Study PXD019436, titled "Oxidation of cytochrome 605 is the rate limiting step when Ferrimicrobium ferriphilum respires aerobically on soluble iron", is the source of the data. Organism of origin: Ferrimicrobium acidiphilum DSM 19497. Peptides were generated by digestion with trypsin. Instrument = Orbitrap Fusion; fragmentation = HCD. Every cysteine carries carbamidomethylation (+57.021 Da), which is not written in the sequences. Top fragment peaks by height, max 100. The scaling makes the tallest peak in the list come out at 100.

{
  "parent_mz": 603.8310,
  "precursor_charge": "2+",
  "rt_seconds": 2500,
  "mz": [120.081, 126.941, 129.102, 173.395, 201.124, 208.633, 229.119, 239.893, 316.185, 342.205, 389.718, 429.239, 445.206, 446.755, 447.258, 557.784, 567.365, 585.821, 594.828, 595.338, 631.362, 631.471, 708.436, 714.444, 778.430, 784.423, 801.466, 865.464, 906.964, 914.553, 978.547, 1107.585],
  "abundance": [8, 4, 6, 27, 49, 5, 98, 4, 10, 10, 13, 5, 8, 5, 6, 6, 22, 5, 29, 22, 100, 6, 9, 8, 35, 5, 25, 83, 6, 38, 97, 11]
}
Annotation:
120.081	imm F
201.124	a2
229.119	b2
316.185	y5(2+)
342.205	b3
389.718	y6(2+)
429.239	b4
567.365	y5-64
594.828	precursor-18(2+)
631.362	y5
778.430	y6
801.466	y7-64
865.464	y7
914.553	y8-64
978.547	y8
1107.585	y9
First choice: VELSFPM[+15.9949]VIR 99%
Calculated monoisotopic mass: 1205.6478 Da
Mass error: -0.3 ppm
Share of listed intensity explained: 83%
Backbone bonds with an ion: 5 of 9
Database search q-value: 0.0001
Source protein: Succinate--CoA ligase [ADP-forming] subunit beta (sucC, A0A0D8FTE7)
Position in protein: 331-340
Taxon: Ferrimicrobium acidiphilum